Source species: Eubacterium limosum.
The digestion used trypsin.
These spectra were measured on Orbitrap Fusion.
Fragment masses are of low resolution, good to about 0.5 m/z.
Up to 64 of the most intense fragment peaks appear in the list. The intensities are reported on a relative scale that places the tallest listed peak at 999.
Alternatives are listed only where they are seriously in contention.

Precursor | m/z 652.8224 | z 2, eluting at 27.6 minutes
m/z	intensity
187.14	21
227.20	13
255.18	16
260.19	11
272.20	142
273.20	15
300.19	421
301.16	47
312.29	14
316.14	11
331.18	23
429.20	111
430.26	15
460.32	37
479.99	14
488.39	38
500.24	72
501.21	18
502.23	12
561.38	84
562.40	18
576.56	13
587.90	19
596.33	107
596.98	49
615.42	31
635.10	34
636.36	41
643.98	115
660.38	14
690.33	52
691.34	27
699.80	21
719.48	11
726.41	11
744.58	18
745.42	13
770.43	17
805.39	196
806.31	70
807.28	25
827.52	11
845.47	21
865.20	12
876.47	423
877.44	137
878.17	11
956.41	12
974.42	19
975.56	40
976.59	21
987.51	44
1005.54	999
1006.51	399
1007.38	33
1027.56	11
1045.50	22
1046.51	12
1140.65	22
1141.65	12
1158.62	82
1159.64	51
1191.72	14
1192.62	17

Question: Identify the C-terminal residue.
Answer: K, lysine.

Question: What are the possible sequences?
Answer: LWEADETEALK
Confidence: very high, 99%

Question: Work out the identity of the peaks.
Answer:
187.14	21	?
227.20	13	?
255.18	16	?
260.19	11	y2
272.20	142	a2
273.20	15	?
300.19	421	b2
301.16	47	?
312.29	14	?
316.14	11	?
331.18	23	y3
429.20	111	b3
430.26	15	b3 M+1
460.32	37	y4
479.99	14	?
488.39	38	?
500.24	72	b4
501.21	18	b4 M+1
502.23	12	?
561.38	84	y5
562.40	18	y5 M+1
576.56	13	?
587.90	19	?
596.33	107	y10^2+
596.98	49	?
615.42	31	b5
635.10	34	?
636.36	41	?
643.98	115	precursor-H2O^2+
660.38	14	?
690.33	52	y6
691.34	27	y6 M+1
699.80	21	?
719.48	11	?
726.41	11	?
744.58	18	?
745.42	13	?
770.43	17	?
805.39	196	y7
806.31	70	y7 M+1
807.28	25	?
827.52	11	?
845.47	21	b7
865.20	12	?
876.47	423	y8
877.44	137	y8 M+1
878.17	11	?
956.41	12	?
974.42	19	b8
975.56	40	?
976.59	21	?
987.51	44	y9-H2O
1005.54	999	y9
1006.51	399	y9 M+1
1007.38	33	?
1027.56	11	?
1045.50	22	b9
1046.51	12	b9 M+1
1140.65	22	b10-H2O
1141.65	12	b10-H2O M+1
1158.62	82	b10
1159.64	51	b10 M+1
1191.72	14	?
1192.62	17	?

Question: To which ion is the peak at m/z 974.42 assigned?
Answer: For m/z 974.42, the assignment is b8: the first 8 residues (LWEADETE), charge 1+.

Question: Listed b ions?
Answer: b2, b3, b4, b5, b7, b8, b9 and b10.

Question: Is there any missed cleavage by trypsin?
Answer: It has none.

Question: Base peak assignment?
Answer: mz=1005.54; ion=y9; description=the last 9 residues (EADETEALK), charge 1+